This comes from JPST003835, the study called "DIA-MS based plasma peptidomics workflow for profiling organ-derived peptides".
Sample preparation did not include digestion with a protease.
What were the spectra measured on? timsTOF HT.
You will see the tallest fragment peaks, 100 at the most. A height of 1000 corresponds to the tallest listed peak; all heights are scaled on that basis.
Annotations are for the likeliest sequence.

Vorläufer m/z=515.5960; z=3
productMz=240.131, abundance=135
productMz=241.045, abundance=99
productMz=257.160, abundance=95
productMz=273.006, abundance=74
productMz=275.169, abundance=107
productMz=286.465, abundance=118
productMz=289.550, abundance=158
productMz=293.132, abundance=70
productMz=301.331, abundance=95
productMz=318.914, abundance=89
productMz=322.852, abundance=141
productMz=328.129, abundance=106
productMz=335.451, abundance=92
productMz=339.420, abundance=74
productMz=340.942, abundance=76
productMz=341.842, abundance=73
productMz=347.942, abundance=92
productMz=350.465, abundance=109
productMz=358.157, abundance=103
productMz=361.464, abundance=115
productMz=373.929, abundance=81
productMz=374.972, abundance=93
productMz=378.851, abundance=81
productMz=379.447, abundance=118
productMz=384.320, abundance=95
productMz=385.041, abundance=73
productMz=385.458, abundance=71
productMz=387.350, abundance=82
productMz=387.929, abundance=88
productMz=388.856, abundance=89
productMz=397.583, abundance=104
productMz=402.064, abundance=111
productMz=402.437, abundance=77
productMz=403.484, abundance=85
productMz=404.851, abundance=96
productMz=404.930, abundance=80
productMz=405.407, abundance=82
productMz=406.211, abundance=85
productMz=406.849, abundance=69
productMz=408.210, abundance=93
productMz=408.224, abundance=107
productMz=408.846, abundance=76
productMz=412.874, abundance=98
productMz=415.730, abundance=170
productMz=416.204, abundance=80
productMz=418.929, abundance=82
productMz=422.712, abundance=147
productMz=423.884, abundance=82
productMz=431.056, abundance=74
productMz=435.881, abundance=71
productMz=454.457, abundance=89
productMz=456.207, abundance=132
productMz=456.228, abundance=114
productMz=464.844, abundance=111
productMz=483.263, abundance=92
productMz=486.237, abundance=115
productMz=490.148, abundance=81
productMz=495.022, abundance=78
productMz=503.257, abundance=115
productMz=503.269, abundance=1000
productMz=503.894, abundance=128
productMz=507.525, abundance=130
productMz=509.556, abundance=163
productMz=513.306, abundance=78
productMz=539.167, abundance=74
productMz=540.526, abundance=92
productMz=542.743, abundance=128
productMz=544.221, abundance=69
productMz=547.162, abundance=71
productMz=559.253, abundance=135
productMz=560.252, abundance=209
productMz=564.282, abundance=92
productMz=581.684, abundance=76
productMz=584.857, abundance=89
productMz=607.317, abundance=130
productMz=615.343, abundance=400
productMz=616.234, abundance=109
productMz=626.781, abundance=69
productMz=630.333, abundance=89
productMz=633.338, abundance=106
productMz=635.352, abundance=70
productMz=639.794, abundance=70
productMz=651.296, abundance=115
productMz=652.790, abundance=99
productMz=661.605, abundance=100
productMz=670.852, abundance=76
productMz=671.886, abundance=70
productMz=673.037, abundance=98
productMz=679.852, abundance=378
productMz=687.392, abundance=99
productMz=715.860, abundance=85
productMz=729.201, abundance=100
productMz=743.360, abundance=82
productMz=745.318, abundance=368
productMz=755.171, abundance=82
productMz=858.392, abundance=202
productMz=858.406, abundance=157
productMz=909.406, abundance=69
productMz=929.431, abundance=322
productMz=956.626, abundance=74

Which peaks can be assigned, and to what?
y2 +QK at 275.169, y3 +M at 406.211, y4 +P at 503.269, y6 +AI at 687.392, y11 2+ at 615.343, y12 2+ +E at 679.852, b5 at 559.253, b7 +AD at 745.318, b8 +I at 858.392, b9 +A at 929.431, y2-H2O at 257.160, y4-NH3 at 486.237, y12-H2O 2+ at 670.852, b9-H2O 2+ at 456.207

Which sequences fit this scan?
GEESRADIAIPMQK
Chance of being right: 0.99

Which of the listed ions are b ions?
b5, b7, b8 and b9.

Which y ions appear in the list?
y2, y3, y4, y6, y11 and y12.

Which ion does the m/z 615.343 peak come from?
At m/z 615.343: y11 2+, corresponding to the last 11 residues (SRADIAIPMQK), charge 2+.

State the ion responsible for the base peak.
mz=503.269; ion=y4; description=the last 4 residues (PMQK), charge 1+